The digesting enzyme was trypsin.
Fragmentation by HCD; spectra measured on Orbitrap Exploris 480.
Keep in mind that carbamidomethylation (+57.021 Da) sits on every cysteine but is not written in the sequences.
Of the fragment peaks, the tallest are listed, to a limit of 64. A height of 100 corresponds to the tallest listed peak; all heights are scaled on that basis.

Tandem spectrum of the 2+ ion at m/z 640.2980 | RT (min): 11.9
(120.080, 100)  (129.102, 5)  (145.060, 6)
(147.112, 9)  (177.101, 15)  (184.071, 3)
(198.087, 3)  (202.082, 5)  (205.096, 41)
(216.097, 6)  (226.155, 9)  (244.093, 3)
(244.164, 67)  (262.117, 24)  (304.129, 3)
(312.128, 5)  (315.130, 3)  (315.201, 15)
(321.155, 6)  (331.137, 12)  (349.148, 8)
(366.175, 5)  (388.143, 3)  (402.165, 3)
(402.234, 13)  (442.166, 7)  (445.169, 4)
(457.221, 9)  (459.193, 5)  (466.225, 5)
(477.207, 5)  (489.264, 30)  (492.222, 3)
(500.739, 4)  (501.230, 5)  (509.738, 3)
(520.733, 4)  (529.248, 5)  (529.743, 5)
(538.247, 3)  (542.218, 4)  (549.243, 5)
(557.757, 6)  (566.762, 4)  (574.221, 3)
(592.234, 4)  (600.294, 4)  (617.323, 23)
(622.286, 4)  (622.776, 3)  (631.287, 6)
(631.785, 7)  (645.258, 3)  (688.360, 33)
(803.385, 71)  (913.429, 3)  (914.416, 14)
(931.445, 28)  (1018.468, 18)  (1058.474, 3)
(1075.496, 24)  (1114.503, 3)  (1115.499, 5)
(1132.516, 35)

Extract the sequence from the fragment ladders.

Neutral precursor mass: 1278.581 Da, from m/z 640.2980 at charge 2+.

y series, reading in from the C-terminus, initial value water plus a proton (19.018):
y1 147.112: +128.094 = K
y2 244.164: +97.052 = P
y3 315.201: +71.037 = A
y4 402.234: +87.033 = S
y5 489.264: +87.030 = S
y6 617.323: +128.059 = Q
y7 688.360: +71.037 = A
y8 803.385: +115.025 = D
y9 931.445: +128.060 = Q
y10 1018.468: +87.023 = S
y11 1075.496: +57.028 = G
y12 1132.516: +57.020 = G
How far from the last y ion to MH+? 147.07 = F

b series, reading in from the N-terminus, initial value a proton (1.007):
b2 205.096: +204.089 = a gap (could be F + G, in either order)
b3 262.117: +57.021 = G
b4 349.148: +87.031 = S
b5 477.207: +128.059 = Q
b6 592.234: +115.027 = D

We match the spectrum to FGGSQDAQSSAPK, calculated mass 1278.584 Da.

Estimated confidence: 0.99
Identified fragments: 147.112: y1 +K, 244.164: y2 +P, 315.201: y3 +A, 402.234: y4 +S, 489.264: y5 +S, 617.323: y6 +Q, 688.360: y7 +A, 803.385: y8 +D, 931.445: y9 +Q, 466.225: y9++, 1018.468: y10 +S, 509.738: y10++, 1075.496: y11 +G, 538.247: y11++, 1132.516: y12 +G, 566.762: y12++, 205.096: b2 +FG, 262.117: b3 +G, 349.148: b4 +S, 477.207: b5 +Q, 592.234: b6 +D, 129.102: y1-H2O, 226.155: y2-H2O, 600.294: y6-NH3, 913.429: y9-H2O, 914.416: y9-NH3, 457.221: y9-H2O++, 500.739: y10-H2O++, 501.230: y10-NH3++, 1058.474: y11-NH3, 529.248: y11-H2O++, 529.743: y11-NH3++, 1114.503: y12-H2O, 1115.499: y12-NH3, 557.757: y12-H2O++, 331.137: b4-H2O, 459.193: b5-H2O, 574.221: b6-H2O, 645.258: b7-H2O, 177.101: a2, 321.155: a4, 631.287: precursor-H2O++, 631.785: precursor-NH3++, 145.060: GS internal, 184.071: GGS-H2O internal, 198.087: SQ-H2O internal, 202.082: GGS internal, 216.097: SQ internal, 244.093: QD internal, 315.130: QDA internal, 388.143: GSQD internal, 120.080: Imm-F